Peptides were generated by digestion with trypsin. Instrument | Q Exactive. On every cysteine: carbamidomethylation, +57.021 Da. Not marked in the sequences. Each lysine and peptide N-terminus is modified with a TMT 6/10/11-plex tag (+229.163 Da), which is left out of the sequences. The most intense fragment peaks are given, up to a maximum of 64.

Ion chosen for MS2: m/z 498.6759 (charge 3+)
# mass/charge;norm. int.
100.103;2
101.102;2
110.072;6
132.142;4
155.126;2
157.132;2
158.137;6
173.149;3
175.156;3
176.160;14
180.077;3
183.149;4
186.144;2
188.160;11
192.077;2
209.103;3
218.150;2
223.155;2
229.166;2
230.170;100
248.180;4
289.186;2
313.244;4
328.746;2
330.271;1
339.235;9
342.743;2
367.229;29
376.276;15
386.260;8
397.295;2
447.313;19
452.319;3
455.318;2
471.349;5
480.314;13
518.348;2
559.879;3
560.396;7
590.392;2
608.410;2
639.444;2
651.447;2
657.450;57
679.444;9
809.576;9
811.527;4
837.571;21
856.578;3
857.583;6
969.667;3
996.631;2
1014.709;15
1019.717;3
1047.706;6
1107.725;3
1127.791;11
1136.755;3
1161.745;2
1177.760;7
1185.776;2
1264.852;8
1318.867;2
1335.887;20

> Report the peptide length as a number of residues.
Number of residues: 7.

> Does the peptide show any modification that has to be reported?
No modifications to list.

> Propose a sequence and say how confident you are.
  HLKPLAK	very strong

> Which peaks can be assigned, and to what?
intact tag at 230.170 | y4 at 657.450 | b1 at 367.229 | b3 at 837.571 | y2 at 447.313 | y1 at 376.276 | y5 at 1014.709 | b2 at 480.314 | y6 at 1127.791 | a1 at 339.235 | a3 at 809.576 | y3 at 560.396 | H immonium at 110.072 | b5 at 1047.706 | internal LK at 471.349 | b6²⁺ at 559.879 | a5 at 1019.717 | a2 at 452.319 | internal KP at 455.318

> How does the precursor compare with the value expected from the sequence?
The computed m/z is 498.6760; the error is therefore -0.2 ppm.

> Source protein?
Thyroxine-binding globulin (SERPINA7, P05543), residues 139 to 145.